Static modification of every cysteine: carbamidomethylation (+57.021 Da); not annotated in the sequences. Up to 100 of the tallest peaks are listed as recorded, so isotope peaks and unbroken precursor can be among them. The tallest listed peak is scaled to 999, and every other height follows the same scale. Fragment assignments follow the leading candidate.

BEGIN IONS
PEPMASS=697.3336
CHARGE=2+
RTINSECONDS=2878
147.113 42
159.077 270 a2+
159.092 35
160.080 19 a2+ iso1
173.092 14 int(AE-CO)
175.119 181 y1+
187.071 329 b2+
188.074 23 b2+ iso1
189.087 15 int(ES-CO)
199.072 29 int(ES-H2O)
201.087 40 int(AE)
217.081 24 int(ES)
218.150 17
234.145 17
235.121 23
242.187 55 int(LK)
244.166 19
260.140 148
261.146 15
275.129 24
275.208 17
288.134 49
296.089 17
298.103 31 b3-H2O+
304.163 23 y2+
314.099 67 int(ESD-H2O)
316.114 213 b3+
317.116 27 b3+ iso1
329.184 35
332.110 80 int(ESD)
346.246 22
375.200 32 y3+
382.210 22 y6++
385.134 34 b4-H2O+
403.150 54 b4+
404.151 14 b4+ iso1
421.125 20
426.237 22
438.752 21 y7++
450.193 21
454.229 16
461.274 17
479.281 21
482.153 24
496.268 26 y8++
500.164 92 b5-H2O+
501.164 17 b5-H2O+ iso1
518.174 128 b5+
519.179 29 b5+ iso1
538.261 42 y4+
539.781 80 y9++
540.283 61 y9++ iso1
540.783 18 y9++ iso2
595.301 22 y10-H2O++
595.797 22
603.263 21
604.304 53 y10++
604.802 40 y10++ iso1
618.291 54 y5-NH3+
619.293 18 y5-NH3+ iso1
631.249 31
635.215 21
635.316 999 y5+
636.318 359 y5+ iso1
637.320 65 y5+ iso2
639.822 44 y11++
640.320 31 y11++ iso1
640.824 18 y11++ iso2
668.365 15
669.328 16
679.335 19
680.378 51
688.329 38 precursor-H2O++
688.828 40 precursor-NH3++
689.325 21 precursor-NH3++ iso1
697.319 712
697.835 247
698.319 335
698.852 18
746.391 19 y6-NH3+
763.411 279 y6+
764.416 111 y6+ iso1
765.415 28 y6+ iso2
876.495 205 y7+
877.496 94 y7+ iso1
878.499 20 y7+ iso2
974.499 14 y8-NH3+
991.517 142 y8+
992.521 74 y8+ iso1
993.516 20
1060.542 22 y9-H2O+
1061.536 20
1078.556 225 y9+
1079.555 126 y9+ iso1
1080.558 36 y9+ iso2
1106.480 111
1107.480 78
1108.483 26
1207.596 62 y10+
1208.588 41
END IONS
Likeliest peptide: DAESDLKPYAER
Posterior probability: 99%
Elemental formula: C59H92N16O23
Theoretical neutral mass: 1392.6521 Da
Bond coverage: 11 of 11
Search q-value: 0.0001
Protein: Rab proteins geranylgeranyltransferase component A (101740100, A0A8R1WKF3)
Organism: Bombyx mori
Neutral mass: 1392.653 Da

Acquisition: organism=Bombyx mori. Recorded for this sample: material: whole animal; time: egg, freshly laid (white); stage: egg. enzyme=trypsin. Instrument: Orbitrap Exploris 480 (fragmentation by HCD).